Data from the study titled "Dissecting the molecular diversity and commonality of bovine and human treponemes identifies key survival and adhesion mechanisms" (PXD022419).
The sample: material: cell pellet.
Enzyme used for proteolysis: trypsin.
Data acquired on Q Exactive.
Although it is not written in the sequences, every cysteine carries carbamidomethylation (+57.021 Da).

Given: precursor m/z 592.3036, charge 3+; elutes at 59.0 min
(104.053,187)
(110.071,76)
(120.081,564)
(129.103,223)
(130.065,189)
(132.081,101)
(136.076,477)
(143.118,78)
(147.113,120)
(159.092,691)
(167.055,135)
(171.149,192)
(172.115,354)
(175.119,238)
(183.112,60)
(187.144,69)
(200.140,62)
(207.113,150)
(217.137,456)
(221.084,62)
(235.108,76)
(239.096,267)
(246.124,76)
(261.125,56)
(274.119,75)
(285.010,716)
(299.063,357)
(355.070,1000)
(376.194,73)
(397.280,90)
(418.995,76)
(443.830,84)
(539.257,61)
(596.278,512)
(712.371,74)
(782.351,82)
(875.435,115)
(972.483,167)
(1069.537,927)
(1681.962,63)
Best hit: MISFNIPPYVETAHR, 90%
Modified residues: none
Matched intensity: 43%
Protein match: dTDP-4-amino-4,6-dideoxygalactose transaminase (rffA, A0AAE6ITN6)
Observed mass: 1773.889 Da
Assigned peaks: y1 = 175.119; y6 = 712.371; y7 = 875.435; y8 = 972.483; y9 = 1069.537; y5-NH3 = 596.278; a2 = 217.137; SF-CO internal = 207.113; SF internal = 235.108; PY internal = 261.125; immonium M = 104.053; immonium H = 110.071; immonium F = 120.081; immonium Y = 136.076